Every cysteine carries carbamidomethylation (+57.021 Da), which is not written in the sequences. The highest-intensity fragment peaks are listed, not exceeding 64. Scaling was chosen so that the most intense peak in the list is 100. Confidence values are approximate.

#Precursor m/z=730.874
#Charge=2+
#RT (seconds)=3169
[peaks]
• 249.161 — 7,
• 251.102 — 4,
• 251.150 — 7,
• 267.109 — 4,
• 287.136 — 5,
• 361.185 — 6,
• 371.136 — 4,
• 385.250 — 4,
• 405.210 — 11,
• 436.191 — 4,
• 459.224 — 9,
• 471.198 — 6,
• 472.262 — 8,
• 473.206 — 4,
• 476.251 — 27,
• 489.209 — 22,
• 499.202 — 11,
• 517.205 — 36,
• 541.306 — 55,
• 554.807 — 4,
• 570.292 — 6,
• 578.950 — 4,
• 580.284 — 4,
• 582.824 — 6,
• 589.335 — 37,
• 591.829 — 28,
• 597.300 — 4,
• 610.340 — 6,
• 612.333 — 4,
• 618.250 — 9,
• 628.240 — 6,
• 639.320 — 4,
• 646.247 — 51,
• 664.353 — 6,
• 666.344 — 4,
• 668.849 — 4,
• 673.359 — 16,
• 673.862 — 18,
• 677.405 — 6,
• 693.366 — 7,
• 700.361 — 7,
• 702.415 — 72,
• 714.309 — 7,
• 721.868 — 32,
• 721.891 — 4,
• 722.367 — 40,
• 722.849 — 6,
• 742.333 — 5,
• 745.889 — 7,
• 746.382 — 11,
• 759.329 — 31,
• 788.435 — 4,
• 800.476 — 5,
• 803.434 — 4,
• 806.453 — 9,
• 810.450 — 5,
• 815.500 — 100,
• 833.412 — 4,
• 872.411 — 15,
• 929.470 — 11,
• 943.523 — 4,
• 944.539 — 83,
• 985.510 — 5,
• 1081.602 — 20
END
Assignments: 405.210 y3 +TER | 476.251 y4 +A | 589.335 y5 +I | 702.415 y6 +L | 815.500 y7 +I | 944.539 y8 +E | 1081.602 y9 +H | 541.306 y9++ | 591.829 y10++ +T | 673.359 y11++ +Y | 517.205 b4 | 646.247 b5 +E | 759.329 b6 +I | 872.411 b7 +L | 985.510 b8 +I | 287.136 y2-NH3 | 459.224 y4-NH3 | 582.824 y10-H2O++ | 664.353 y11-H2O++ | 499.202 b4-H2O | 628.240 b5-H2O | 570.292 b10-H2O++ | 251.102 a2 | 489.209 a4 | 618.250 a5 | 721.868 p-H2O++ | 722.367 p-NH3++ | 267.109 int HE | 673.862 y11++ isotope
Top candidate: DYTHEILIATER
Match confidence: 50%
Close rivals: DYTHELLIATER 50%

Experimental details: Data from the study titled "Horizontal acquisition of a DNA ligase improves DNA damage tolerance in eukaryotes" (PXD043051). Sample organism: Adineta vaga. Conditions of this sample: material: whole animal soluble protein extract. Cleavage enzyme: trypsin. The instrument used was timsTOF Pro.